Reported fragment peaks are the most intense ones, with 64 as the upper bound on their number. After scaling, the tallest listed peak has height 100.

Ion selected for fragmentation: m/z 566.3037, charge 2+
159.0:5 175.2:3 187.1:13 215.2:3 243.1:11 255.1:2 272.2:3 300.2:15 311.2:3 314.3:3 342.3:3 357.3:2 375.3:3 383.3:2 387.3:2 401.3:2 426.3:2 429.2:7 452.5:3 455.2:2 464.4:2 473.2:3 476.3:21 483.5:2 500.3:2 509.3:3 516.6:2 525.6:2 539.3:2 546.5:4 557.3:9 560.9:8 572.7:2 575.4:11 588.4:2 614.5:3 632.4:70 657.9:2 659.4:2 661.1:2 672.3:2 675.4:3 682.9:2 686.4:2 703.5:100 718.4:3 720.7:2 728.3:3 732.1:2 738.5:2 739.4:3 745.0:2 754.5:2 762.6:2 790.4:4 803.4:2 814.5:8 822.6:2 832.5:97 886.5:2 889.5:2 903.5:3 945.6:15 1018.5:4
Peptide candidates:
#1 DALEAGVTTVR (prob. 99%)
Elemental formula: C47H82N14O18; Calculated mass: 1130.5932 Da; Precursor error: -0.3 ppm; Share of listed intensity explained: 77%; Bonds covered: 8 of 10; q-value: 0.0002; Order not fixed by the main ion series: D1-A2, T9-V10
Fragment matches: 175.2 -> y1 | 375.3 -> y3 | 476.3 -> y4 | 575.4 -> y5 | 632.4 -> y6 | 703.5 -> y7 | 832.5 -> y8 | 945.6 -> y9 | 187.1 -> b2 | 300.2 -> b3 | 429.2 -> b4 | 500.3 -> b5 | 557.3 -> b6 | 614.5 -> y6-H2O | 814.5 -> y8-H2O | 539.3 -> b6-H2O | 739.4 -> b8-H2O | 159.0 -> a2 | 272.2 -> a3

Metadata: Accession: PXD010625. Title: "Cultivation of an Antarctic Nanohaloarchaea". Sample conditions: run type: fraction series; organism: Candidatus Nanohaloarchaeum antarcticus with Halorubrum lacusprofundi (enrichment co-culture); material: cells (whole cell protein extract); extract: SDS-PAGE gel slice, in-gel trypsin digest; fraction: gel slice 95-175 kDa. The proteins underwent trypsin digestion. For these measurements the instrument was Orbitrap Fusion Lumos. Fragments were measured at unit resolution, so match them within 0.5 m/z.